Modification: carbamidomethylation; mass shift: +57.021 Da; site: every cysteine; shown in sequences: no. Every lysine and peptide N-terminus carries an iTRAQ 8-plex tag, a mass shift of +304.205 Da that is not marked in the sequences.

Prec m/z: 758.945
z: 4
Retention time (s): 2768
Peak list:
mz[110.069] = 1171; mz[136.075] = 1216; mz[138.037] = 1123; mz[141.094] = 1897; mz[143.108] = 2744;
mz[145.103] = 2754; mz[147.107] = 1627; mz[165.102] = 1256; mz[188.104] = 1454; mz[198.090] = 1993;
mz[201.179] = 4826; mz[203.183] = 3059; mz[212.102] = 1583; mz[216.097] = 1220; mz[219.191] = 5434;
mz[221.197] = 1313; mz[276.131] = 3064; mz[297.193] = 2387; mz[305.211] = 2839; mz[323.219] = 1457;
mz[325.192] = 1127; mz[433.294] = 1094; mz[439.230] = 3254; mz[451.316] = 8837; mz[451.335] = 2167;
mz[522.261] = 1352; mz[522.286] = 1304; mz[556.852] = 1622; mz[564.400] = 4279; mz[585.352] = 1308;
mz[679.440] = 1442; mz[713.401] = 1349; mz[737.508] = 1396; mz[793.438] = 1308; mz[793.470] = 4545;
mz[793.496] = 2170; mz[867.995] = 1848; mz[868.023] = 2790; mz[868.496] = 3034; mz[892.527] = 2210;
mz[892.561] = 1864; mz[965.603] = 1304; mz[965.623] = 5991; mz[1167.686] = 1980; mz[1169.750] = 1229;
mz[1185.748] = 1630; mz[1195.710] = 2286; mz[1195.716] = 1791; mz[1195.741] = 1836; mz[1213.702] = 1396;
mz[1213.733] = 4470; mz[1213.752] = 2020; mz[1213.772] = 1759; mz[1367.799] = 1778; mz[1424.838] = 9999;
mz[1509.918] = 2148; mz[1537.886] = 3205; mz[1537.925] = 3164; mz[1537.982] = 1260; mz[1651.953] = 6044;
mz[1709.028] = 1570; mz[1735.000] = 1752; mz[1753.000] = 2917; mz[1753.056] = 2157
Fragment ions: 451.316 y1 | 564.400 y2 | 679.440 y3 | 793.470 y4 | 892.527 y5 | 1167.686 y7 | 737.508 b1 | 965.623 b3 | 556.852 b4²⁺ | 1213.733 b5 | 1367.799 b7 | 1424.838 b8 | 1537.925 b9 | 1651.953 b10 | 1753.000 b11 | 1195.741 b5-H2O | 1735.000 b11-H2O | 867.995 b11-H2O²⁺ | 868.496 b11-NH3²⁺ | 1185.748 a5 | 1509.918 a9 | 188.104 int. NT-CO | 212.102 int. PGG | 216.097 int. NT | 276.131 int. FQ | 439.230 int. PGGIN | 305.211 cleaved tag
Putative peptide: KLDFTPGGINTIFQVNDLK
Est. probability: 99%
Modified residues: only the fixed ones | Chemical formula: C118[13C]21H226N33[15N]3O38 | Backbone bonds with an ion: 15 of 18 | Measured neutral mass: 3031.751 Da | Order taken from the database: L2-D3, P6-G7, F13-Q14

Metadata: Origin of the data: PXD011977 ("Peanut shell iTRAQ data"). The material is from Arachis hypogaea. Sample conditions: run type: fraction series; material: shell; extract: high-pH reversed-phase peptide fraction; itraq channels: mixed treatment conditions. The digest was prepared with trypsin. The spectra were recorded on TripleTOF 5600.